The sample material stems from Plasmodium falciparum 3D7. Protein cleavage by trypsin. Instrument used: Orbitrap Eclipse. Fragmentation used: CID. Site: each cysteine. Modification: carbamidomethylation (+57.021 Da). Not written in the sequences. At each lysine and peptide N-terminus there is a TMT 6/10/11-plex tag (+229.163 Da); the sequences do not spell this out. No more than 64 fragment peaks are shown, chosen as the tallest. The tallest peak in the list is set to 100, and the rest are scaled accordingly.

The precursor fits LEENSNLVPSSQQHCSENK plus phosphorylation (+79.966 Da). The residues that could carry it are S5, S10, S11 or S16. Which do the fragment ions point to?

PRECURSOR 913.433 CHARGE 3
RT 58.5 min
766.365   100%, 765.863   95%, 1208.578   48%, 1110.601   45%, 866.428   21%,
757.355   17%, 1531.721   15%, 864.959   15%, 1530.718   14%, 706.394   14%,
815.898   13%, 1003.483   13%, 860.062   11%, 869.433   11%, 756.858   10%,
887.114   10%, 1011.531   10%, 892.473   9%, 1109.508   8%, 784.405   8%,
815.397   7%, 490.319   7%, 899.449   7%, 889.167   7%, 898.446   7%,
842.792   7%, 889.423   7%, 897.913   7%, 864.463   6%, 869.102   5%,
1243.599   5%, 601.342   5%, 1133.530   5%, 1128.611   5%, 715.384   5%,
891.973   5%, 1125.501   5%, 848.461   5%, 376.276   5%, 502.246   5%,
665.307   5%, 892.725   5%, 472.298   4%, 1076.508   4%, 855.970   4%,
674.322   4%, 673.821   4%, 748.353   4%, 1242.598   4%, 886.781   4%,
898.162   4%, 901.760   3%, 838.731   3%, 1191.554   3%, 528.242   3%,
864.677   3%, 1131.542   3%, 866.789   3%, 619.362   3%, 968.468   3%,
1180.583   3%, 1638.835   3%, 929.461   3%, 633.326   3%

The answer is S5, corresponding to LEENS[Phospho]NLVPSSQQHCSENK. The ions y11^2 at 765.863, b8 at 1208.578 and y11 at 1530.718 fit S5 and not S10. With the modification on S5 there is a fit to y11^2 at 765.863, b8 at 1208.578 and y11 at 1530.718; with it on S11 there is not. Localization to S5 is in line with y11^2 at 765.863, y5 at 866.428 and b8 at 1208.578; localization to S16 is not.

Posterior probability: 0.99
Ion assignments:
376.28  y1
472.30  b2
490.32  y2
502.25  y6^2
528.24  int. PSSQQ
601.34  b3
619.36  y3
665.31  y9-NH3^2
673.82  y9^2
674.32  y9^2 13C
706.39  y4
715.38  b4
756.86  y11-H2O^2
757.36  y11-NH3^2
765.86  y11^2
766.37  y11^2 13C
784.41  b5-H3PO4
815.40  y12^2
815.90  y12^2 13C
866.43  y5
898.45  b6-H3PO4
899.45  b6-H3PO4 13C
1003.48  y6
1011.53  b7-H3PO4
1109.51  b7
1110.60  b8-H3PO4
1131.54  y7
1180.58  a8
1191.55  b8-NH3
1208.58  b8
1530.72  y11
1531.72  y11 13C